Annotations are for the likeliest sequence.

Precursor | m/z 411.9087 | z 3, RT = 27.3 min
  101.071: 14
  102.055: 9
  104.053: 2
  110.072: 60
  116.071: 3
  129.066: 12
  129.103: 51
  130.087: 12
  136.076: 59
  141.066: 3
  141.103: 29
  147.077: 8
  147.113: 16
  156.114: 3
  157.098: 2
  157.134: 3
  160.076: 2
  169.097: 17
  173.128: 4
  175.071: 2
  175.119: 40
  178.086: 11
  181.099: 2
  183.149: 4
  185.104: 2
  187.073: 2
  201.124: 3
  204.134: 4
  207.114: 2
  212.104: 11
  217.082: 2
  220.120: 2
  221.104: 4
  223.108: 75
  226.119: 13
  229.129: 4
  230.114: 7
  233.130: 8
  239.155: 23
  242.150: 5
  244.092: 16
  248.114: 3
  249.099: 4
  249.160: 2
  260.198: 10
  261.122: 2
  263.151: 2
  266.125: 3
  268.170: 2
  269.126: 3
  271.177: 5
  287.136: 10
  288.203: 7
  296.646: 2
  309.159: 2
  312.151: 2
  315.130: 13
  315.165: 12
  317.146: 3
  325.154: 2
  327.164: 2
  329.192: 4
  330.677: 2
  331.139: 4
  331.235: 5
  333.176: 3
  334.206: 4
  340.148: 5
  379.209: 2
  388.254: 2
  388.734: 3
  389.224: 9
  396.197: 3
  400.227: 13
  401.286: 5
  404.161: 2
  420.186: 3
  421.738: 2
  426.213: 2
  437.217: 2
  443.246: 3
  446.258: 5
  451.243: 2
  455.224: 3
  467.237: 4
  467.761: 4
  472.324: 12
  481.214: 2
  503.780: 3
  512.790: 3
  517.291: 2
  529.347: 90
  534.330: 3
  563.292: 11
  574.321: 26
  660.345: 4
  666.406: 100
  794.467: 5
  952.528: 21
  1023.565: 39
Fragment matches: 101.07 imm Q; 110.07 imm H; 175.12 y(1); 183.15 a(2); 212.10 internal-AGT-H2O; 226.12 internal-PAG; 230.11 internal-AGT; 242.15 internal-GAL; 266.13 internal-HGA; 269.13 internal-GTQ-H2O; 271.18 y(2)-NH3; 287.14 internal-GTQ; 288.20 y(2); 327.16 internal-PAGT; 379.21 internal-HGAL; 389.22 y(7)-NH3²⁺; 401.29 y(3); 455.22 internal-PAGTQ; 467.76 y(9)-H2O²⁺; 472.32 y(4); 503.78 y(10)-NH3²⁺; 529.35 y(5); 666.41 y(6); 794.47 y(7); 952.53 y(9); 1023.57 y(10)
Proposed sequence: IPAGTQHGALIR (0.99)
PTMs: none; Calculated monoisotopic mass: 1232.6990 Da; Intensity explained: 45%; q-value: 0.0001; From protein: Chaperone protein DnaJ (dnaJ, A0A0B7GUY6); Location: 307-318

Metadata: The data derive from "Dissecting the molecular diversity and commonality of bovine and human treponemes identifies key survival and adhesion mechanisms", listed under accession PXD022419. Conditions of this sample: material: cell pellet. The digest was prepared with trypsin. MS used: Q Exactive.